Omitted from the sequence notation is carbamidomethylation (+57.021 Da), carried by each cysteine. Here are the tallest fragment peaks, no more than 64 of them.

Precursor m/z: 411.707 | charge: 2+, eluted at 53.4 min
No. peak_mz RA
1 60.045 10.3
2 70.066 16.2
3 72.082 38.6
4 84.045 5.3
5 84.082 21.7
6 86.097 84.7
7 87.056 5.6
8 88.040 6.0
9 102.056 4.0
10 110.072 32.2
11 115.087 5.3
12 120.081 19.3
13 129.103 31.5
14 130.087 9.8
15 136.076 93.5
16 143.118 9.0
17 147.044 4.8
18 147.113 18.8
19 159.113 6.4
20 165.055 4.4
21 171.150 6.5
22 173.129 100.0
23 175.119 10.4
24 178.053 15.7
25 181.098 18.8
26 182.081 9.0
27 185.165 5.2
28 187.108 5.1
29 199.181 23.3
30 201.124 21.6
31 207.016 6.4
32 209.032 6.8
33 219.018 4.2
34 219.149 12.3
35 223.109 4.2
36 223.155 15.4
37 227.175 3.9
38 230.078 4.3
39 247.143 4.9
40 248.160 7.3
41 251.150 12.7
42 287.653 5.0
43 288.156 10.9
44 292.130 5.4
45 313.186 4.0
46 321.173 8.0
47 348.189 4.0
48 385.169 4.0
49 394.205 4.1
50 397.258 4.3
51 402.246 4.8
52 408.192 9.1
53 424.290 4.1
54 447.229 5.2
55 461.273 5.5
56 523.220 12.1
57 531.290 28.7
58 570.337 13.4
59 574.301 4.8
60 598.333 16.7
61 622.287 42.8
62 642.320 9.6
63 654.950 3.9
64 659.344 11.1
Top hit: SLVDCTK, very strong, 99%
Mods: only the fixed ones; Backbone bonds with an ion: 5 of 6; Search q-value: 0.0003; Organism: Saccharomyces cerevisiae
Assigned peaks: 173.129 [a2], 86.097 [imm. L/I], 622.287 [y5], 72.082 [imm. V], 129.103 [y1-H2O], 84.082 [imm. K-NH3], 201.124 [b2], 147.113 [y1], 523.220 [y4], 60.045 [a1], 130.087 [y1-NH3], 408.192 [y3], 248.160 [y2], 88.040 [imm. D]

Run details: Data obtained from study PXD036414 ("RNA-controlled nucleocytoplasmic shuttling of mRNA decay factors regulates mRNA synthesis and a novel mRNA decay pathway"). Species sampled: Saccharomyces cerevisiae. The peptides result from digestion with trypsin. For these measurements the instrument was Q Exactive and fragmentation was done by HCD.